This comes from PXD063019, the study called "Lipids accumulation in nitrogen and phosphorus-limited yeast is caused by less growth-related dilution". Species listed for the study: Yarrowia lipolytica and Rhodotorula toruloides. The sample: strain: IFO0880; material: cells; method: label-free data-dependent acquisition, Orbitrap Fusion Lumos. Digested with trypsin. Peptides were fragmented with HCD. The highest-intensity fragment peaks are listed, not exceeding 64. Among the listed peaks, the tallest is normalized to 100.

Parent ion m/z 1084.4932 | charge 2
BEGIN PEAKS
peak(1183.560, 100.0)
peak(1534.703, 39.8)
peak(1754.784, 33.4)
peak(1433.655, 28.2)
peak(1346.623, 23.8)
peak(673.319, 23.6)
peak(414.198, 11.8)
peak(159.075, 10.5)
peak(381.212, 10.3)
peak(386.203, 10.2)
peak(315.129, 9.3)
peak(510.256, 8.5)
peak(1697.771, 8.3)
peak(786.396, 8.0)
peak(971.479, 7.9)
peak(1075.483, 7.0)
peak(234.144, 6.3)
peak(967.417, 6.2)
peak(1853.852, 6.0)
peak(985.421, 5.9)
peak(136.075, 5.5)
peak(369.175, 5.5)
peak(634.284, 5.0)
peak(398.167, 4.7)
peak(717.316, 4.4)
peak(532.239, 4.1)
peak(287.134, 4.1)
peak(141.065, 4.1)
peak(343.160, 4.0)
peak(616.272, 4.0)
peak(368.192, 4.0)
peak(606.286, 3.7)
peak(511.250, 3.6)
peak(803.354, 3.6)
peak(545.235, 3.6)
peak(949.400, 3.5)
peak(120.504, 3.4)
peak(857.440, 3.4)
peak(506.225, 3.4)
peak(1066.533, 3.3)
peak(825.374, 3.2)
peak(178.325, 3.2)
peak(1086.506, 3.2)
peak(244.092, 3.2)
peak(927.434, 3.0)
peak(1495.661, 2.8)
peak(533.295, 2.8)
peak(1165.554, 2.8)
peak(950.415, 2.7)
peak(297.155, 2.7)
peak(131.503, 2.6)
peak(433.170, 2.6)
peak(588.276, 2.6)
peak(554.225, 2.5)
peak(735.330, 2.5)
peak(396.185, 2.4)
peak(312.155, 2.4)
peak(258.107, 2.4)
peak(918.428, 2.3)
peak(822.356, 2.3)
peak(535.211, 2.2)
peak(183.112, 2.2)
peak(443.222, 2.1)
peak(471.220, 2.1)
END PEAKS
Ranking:
  GAN(deam)AVGYTSYPDNAIYEFSK (very likely)
Modifications: deamidation on N3 | Molecular formula: C98H138N22O34 | Calculated monoisotopic mass: 2166.9746 Da | Precursor error: -1.3 ppm | Cleavages seen: 16 of 19 | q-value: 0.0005 | Precursor neutral mass: 2166.972 Da
Ions assigned: 136.075 Imm-Y, 234.144 y2, 244.092 b3, 258.107 int. AN(deam)A, 287.134 a4, 315.129 b4, 343.160 int. N(deam)AVG, 381.212 y3, 386.203 a5, 396.185 b5-H2O, 398.167 int. PDNA, 414.198 b5, 443.222 a6, 471.220 b6, 510.256 y4, 511.250 int. PDNAI, 606.286 a7, 616.272 b7-H2O, 634.284 b7, 673.319 y5, 717.316 b8-H2O, 735.330 b8, 786.396 y6, 822.356 b9, 857.440 y7, 918.428 y16-H2O++, 927.434 y16++, 967.417 b10-H2O, 971.479 y8, 985.421 b10, 1075.483 precursor-H2O++, 1086.506 y9, 1165.554 y10-H2O, 1183.560 y10, 1346.623 y11, 1433.655 y12, 1495.661 b15, 1534.703 y13, 1697.771 y14, 1754.784 y15, 1853.852 y16